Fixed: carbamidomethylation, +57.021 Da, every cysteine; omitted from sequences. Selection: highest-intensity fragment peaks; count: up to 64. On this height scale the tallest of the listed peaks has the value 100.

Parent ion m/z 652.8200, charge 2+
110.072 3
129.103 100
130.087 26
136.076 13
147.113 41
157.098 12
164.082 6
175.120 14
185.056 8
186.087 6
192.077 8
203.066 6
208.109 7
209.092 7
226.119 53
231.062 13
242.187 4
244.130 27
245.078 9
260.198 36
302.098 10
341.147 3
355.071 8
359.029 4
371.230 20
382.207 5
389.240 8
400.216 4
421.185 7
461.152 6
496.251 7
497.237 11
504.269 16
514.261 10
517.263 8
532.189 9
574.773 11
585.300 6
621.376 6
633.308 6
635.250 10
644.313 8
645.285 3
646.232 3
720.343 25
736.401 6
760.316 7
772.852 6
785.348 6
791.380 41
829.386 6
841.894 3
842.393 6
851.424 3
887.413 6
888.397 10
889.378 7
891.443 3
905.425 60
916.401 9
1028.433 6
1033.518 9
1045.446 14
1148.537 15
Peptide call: GVDKNASEDEIK
How sure: confident
PTMs: none; Elemental formula: C53H89N15O23; Calculated mass: 1303.6256 Da; Mass error: -0.1 ppm; Cleavages seen: 10 of 11; Source protein: DnaJ homolog subfamily C member 7 (DNAJC7, Q99615); Position in protein: 387-398; Protein's organism: Homo sapiens; Precursor neutral mass: 1303.625 Da; Stretches of unproven order: G1-V2
Ion assignments: 129.103 a2, 130.087 y1-NH3, 147.113 y1, 157.098 b2, 186.087 int NA, 242.187 y2-H2O, 244.130 a3, 245.078 int ED, 260.198 y2, 371.230 y3-H2O, 382.207 b4-H2O, 389.240 y3, 400.216 b4, 461.152 int SEDE, 496.251 b5-H2O, 497.237 b5-NH3, 504.269 y4, 514.261 b5, 517.263 y9²⁺, 574.773 y10²⁺, 585.300 b6, 633.308 y5, 644.313 p-NH3²⁺, 720.343 y6, 791.380 y7, 887.413 y8-H2O, 888.397 y8-NH3, 905.425 y8, 916.401 b9, 1033.518 y9, 1045.446 b10, 1148.537 y10

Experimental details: Sample: Homo sapiens. Precursors were fragmented using HCD.